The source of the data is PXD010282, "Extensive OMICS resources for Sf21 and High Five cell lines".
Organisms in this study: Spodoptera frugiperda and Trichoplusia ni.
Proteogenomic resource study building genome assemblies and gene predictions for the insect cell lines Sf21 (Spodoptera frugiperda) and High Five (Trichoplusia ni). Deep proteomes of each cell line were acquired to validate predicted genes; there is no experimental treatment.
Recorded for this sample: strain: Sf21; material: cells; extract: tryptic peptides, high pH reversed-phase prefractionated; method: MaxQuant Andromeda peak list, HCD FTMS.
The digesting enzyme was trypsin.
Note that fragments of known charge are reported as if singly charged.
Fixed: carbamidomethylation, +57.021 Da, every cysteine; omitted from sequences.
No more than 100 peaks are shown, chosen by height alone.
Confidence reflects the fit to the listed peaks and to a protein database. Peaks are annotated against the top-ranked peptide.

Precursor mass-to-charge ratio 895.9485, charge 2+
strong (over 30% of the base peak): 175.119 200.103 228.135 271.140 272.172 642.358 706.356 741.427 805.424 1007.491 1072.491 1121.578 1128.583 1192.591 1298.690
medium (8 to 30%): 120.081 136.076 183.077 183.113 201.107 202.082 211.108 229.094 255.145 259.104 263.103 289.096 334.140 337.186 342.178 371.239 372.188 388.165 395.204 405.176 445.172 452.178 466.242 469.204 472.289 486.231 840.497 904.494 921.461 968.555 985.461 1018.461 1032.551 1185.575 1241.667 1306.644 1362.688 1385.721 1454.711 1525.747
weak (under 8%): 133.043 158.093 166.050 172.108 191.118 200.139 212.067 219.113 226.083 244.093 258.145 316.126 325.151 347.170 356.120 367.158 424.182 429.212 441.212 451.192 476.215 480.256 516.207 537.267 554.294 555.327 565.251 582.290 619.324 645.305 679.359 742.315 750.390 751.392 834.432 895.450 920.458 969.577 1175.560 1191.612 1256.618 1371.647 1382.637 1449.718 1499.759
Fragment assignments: 175.12 = y1, 272.17 = y2, 371.24 = y3, 472.29 = y4, 619.32 = y5, 706.36 = y6, 805.42 = y7, 904.49 = y8, 1032.55 = y9, 1192.59 = y10, 1362.69 = y12, 1449.72 = y13, 228.14 = b2, 342.18 = b3, 429.21 = b4, 486.23 = b5, 158.09 = y1-NH3, 255.15 = y2-NH3, 555.33 = y5-CH4SO, 642.36 = y6-CH4SO, 741.43 = y7-CH4SO, 840.50 = y8-CH4SO, 968.56 = y9-CH4SO, 1128.58 = y10-CH4SO, 1175.56 = y10-NH3, 1241.67 = y11-CH4SO, 1298.69 = y12-CH4SO, 1385.72 = y13-CH4SO, 1499.76 = y14-CH4SO, 211.11 = b2-NH3, 325.15 = b3-NH3, 469.20 = b5-NH3, 582.29 = b6-NH3, 742.32 = b7-NH3, 200.14 = a2, 258.15 = int SGL, 259.10 = int NSG, 316.13 = int NNS, 372.19 = int NSGL, 388.17 = int CQV, 133.04 = C(cam) immonium
First choice: LNNSGLCQVVSM(ox)TVPR (0.99)
PTMs: oxidation on M12 | Elemental formula: C73H127N23O25S2 | Theoretical neutral mass: 1789.8815 Da | Intensity explained: 52% | Backbone bonds with an ion: 14 of 15 | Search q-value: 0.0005 | Observed mass: 1789.882 Da